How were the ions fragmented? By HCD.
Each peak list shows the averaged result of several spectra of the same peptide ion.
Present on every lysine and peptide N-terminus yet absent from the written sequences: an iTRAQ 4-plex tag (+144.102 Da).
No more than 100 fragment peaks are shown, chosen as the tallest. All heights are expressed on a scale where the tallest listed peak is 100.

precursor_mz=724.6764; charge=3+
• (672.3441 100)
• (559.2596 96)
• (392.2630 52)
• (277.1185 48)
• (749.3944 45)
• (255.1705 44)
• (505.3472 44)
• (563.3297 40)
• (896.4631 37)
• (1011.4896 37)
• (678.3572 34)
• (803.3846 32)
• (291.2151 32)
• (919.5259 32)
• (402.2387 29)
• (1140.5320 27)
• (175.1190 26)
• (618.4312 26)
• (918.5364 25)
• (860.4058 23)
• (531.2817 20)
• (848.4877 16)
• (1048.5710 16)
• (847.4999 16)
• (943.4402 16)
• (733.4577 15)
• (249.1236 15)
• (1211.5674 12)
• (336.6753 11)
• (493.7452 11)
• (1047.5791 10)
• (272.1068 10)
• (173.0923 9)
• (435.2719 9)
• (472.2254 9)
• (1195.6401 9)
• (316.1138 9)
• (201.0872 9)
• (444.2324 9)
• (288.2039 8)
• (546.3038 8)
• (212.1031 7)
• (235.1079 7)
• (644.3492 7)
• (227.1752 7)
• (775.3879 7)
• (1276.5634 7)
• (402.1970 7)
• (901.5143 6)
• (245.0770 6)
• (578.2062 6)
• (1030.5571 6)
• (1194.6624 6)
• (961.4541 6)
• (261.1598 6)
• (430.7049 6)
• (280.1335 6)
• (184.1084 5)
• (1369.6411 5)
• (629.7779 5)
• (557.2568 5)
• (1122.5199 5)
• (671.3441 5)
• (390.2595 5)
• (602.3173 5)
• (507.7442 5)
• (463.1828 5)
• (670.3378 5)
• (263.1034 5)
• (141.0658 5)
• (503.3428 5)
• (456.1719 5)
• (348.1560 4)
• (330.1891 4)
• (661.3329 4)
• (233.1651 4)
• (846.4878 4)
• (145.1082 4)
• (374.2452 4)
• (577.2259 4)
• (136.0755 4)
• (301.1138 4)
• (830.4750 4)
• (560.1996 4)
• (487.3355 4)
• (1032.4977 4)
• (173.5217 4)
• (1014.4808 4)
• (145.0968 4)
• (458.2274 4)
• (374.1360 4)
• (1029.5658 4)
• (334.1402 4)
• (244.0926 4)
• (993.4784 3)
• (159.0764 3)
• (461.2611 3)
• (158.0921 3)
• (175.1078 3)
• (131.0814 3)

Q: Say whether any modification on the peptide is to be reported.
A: No, none to report.

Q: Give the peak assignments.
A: b5 672.34, b4 559.26, y6 749.39, y4 563.33, y7 896.46, y8 1011.49, y5 678.36, b6 803.38, y9 1140.53, y1 175.12, b7 860.41, b8-H2O 943.44, y10 1211.57, int. TA 173.09, y3 435.27, int. AED 316.11, int. AE 201.09, b3 444.23, y2 288.20, y4-NH3 546.30, int. DF-CO 235.11, a5 644.35, a6 775.39, b11 1276.56, int. ED 245.08, b8 961.45, int. FL 261.16, y12 1369.64, y9-H2O 1122.52, int. AEDF 463.18, int. DF 263.10, int. GT-H2O 141.07, b2 330.19, y5-NH3 661.33, int. FL-CO 233.17, intact tag 145.11, b9 1032.50, b9-H2O 1014.48, int. TA-CO 145.10, int. DFA 334.14, int. DQ 244.09, y8-H2O 993.48, int. GT 159.08, y1-NH3 158.09, int. GT-CO 131.08

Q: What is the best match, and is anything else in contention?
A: GQNDLMGTAEDFADQFLR
Certainty: 99%
Lower-ranked matches: -

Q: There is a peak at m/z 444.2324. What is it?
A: That's b3 at m/z 444.2324, in other words the first 3 residues (GQN), charge 1+.

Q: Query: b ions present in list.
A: b2, b3, b4, b5, b6, b7, b8, b9 and b11.

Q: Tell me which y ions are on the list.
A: y1, y2, y3, y4, y5, y6, y7, y8, y9, y10 and y12.